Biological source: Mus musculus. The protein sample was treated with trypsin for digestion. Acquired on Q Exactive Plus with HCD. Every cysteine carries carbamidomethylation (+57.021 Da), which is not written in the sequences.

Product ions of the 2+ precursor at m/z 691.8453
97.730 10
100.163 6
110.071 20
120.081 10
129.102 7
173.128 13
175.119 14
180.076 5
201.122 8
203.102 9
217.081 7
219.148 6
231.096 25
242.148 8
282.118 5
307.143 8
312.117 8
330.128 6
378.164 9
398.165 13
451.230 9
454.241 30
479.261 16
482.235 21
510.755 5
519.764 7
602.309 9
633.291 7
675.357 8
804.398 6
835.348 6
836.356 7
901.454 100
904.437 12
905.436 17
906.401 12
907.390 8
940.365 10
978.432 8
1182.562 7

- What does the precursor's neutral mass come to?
  Applying (m/z − 1.00728) × 2 yields 1381.676 Da.

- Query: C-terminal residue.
  Arginine [R].

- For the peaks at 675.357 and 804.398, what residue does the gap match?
  They sit 129.041 apart, and that matches glutamate (E) (residue mass 129.043).

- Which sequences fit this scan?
  SLSGHPEAAQMVR (prob. 0.99)

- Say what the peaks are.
  175.12 -> y1+ | 675.36 -> y6+ | 804.40 -> y7+ | 901.45 -> y8+ | 451.23 -> y8++ | 519.76 -> y9++ | 1182.56 -> y11+ | 201.12 -> b2+ | 482.24 -> b5+ | 510.76 -> y9-H2O++ | 173.13 -> a2+ | 454.24 -> a5+ | 282.12 -> SGH internal | 110.07 -> immonium H

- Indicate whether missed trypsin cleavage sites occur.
  Missed cleavages: none.

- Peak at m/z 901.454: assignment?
  m/z 901.454 = y8+; the last 8 residues (PEAAQMVR), charge 1+.